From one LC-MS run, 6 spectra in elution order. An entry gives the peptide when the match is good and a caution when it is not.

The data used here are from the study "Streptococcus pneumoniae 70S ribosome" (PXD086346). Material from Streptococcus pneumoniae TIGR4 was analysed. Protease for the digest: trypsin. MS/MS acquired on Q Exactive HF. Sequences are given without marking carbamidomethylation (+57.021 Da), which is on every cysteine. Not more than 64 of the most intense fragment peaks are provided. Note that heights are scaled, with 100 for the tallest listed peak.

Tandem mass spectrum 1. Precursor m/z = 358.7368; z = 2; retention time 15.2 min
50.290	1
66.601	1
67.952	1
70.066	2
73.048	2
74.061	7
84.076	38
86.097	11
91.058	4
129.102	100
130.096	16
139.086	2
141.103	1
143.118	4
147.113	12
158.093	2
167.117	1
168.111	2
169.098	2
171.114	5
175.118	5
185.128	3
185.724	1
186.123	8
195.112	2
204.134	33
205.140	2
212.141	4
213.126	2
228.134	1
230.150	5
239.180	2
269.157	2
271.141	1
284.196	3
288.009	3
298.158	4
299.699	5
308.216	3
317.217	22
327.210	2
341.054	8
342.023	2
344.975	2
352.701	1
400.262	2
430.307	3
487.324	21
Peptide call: TKGILGK (confidence 0.95)
Elemental formula: C32H61N9O9
Calculated monoisotopic mass: 715.4592 Da
Protein match: Large ribosomal subunit protein uL3 (rplC, Q97SV5)
Stretches of unproven order: none
Annotated peaks:
a1	74.061
immonium L/I	86.097
y1-H2O	129.102
y1	147.113
y2-H2O	186.123
y2	204.134
b2-H2O	212.141
b2-NH3	213.126
b2	230.150
b3-H2O	269.157
GIL internal	284.196
y6-NH3²⁺	299.699
y6²⁺	308.216
y3	317.217
b4	400.262
y4	430.307
y5	487.324

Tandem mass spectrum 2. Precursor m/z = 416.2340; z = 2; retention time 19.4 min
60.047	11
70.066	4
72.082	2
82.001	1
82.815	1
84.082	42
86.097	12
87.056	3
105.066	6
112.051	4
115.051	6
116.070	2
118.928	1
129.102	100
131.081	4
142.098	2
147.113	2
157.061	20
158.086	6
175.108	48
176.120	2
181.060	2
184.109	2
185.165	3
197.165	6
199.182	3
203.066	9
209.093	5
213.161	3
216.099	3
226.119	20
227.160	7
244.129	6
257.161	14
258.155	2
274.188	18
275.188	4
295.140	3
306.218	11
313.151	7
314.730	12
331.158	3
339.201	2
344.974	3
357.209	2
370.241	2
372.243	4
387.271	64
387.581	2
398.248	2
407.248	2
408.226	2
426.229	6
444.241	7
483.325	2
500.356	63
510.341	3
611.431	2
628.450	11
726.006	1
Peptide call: unknown

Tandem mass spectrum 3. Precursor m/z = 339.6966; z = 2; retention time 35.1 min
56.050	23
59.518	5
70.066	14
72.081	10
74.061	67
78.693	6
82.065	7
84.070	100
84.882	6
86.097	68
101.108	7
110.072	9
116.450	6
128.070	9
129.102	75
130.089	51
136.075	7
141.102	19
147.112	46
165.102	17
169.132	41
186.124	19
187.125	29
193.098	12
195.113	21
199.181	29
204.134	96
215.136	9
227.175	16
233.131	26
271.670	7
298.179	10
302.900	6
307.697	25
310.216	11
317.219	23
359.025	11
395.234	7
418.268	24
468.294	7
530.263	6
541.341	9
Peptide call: no peptide assigned

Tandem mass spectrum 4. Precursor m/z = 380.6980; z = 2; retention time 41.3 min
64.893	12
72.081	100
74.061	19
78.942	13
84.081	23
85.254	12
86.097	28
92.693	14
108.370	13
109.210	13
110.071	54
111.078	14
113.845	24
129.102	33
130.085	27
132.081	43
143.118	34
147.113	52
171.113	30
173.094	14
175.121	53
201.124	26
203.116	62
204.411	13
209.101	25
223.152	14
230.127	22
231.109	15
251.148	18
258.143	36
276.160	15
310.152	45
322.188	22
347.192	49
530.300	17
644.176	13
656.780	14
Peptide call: none found

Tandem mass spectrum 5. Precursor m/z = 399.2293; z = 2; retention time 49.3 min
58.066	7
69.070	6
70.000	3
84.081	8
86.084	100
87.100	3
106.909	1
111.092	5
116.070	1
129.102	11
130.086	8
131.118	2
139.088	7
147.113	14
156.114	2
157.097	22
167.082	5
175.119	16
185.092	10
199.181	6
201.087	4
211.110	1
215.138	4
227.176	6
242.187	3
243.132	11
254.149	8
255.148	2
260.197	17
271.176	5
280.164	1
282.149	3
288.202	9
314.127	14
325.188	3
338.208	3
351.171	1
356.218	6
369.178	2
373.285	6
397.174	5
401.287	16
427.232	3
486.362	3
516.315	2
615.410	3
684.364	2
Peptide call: no reliable match

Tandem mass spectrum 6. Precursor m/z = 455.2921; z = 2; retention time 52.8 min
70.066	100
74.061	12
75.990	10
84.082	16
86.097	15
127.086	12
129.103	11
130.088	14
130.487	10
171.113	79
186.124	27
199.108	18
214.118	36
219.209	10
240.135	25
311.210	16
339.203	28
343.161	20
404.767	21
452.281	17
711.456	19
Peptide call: none found